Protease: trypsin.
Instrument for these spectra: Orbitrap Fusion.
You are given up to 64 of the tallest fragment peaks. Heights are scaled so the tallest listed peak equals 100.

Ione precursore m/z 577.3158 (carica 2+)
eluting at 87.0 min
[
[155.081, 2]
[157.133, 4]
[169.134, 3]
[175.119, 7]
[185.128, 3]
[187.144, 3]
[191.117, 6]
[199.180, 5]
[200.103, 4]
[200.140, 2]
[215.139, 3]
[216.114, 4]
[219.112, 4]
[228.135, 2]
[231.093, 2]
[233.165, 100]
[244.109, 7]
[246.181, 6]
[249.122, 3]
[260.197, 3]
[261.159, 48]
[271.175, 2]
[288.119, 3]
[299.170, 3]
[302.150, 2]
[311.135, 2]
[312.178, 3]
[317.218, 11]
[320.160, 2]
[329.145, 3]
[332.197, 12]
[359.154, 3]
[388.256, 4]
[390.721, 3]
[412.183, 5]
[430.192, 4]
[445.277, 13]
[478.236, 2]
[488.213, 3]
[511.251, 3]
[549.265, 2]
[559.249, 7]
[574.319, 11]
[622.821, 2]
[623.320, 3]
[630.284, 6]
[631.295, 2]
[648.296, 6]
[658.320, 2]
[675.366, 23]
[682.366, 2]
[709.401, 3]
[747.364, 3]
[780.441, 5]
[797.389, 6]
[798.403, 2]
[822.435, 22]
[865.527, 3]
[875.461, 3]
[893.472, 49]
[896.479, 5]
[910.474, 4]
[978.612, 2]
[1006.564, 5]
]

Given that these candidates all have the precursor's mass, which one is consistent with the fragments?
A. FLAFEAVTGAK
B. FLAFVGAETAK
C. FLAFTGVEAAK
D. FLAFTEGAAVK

Option D. Matched b and y ions per candidate: 6 for A, 6 for B, 7 for C and 11 for D.

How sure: 0.99
Assignments: 246.181 is y2, 317.218 is y3, 388.256 is y4, 445.277 is y5, 574.319 is y6, 675.366 is y7, 822.435 is y8, 893.472 is y9, 1006.564 is y10, 261.159 is b2, 332.197 is b3, 875.461 is y9-H2O, 233.165 is a2, 157.133 is int. LA-CO, 185.128 is int. LA, 191.117 is int. AF-CO, 200.103 is int. GAA, 219.112 is int. AF, 249.122 is int. FT, 288.119 is int. TEG, 299.170 is int. GAAV, 302.150 is int. AFT-H2O, 320.160 is int. AFT, 329.145 is int. EGAA, 359.154 is int. TEGA